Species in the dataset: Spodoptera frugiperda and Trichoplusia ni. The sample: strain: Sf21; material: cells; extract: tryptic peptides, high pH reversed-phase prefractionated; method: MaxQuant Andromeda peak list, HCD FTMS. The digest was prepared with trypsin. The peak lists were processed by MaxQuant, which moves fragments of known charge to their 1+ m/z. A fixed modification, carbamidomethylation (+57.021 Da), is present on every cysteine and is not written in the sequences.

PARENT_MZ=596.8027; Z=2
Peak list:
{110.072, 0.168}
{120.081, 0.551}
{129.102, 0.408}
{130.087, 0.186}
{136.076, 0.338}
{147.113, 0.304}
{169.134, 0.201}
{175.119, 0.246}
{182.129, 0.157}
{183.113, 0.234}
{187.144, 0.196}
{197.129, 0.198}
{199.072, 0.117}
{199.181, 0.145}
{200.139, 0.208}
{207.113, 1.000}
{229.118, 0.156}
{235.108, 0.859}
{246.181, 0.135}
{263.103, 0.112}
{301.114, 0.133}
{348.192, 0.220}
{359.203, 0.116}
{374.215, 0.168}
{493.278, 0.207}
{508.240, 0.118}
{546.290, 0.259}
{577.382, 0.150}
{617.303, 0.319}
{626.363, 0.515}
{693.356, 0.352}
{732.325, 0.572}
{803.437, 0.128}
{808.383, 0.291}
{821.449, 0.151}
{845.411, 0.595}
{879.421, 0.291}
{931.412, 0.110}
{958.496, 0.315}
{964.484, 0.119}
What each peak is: immonium F (120.081); y1 (175.119); a2 (207.113); LD internal (229.118); b2 (235.108); b3 (348.192); y3 (374.215); y5 (617.303); y6 (732.325); y7 (845.411); y8 (958.496)
Proposed sequence: SFLLDNEAQR (confident)
Elemental formula: C51H81N15O18 | Monoisotopic mass: 1191.5884 Da | Intensity explained: 45% | Cleavages seen: 6 of 9 | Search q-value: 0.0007 | Measured neutral mass: 1191.591 Da